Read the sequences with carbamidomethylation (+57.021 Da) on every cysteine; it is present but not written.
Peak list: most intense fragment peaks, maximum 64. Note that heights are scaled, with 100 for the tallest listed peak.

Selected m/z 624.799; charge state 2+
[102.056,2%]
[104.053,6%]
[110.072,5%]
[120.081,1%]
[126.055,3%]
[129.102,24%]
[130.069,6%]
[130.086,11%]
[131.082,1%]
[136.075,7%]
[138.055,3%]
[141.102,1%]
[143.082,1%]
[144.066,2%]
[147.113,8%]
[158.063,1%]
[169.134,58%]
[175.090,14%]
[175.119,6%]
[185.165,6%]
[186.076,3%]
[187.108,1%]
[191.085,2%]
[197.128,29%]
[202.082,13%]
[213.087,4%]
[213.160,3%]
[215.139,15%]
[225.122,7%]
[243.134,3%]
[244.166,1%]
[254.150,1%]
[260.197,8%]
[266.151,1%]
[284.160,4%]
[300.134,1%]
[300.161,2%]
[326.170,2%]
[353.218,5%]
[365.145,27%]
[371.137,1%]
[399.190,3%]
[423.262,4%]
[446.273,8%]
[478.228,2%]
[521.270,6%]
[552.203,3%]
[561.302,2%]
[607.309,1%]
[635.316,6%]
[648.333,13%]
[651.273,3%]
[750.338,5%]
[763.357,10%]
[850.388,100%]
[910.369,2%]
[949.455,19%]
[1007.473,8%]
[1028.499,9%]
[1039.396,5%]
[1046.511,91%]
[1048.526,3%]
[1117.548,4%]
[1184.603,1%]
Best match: MAPVSDSDSALR
Assignment confidence: 0.99
Other contenders: none in contention
PTMs: none
Elemental formula: C50H85N15O20S
Calculated monoisotopic mass: 1247.5816 Da
Share of listed intensity explained: 62%
Backbone bonds with an ion: 9 of 11
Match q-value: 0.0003
Precursor neutral mass: 1247.583 Da
Order not fixed by the main ion series: S9-L11
Identified fragments: 104.053 immonium M, 169.134 internal-PV-28, 175.090 a2, 175.119 y1, 187.108 internal-VS, 197.128 internal-PV, 266.151 internal-PVS-18, 284.160 internal-PVS, 300.134 b3, 399.190 internal-PVSD, 446.273 y4, 561.302 y5, 648.333 y6, 763.357 y7, 850.388 y8, 949.455 y9, 1028.499 y10-18, 1046.511 y10, 1117.548 y11

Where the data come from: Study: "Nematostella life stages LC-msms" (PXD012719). The sample is from Nematostella vectensis. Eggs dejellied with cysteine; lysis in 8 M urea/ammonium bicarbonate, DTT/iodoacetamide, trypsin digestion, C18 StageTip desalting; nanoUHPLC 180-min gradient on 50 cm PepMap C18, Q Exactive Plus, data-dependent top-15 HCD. Proteins were digested with trypsin. Peaks come from MaxQuant's processed lists, in which most multiply charged fragments are given as 1+.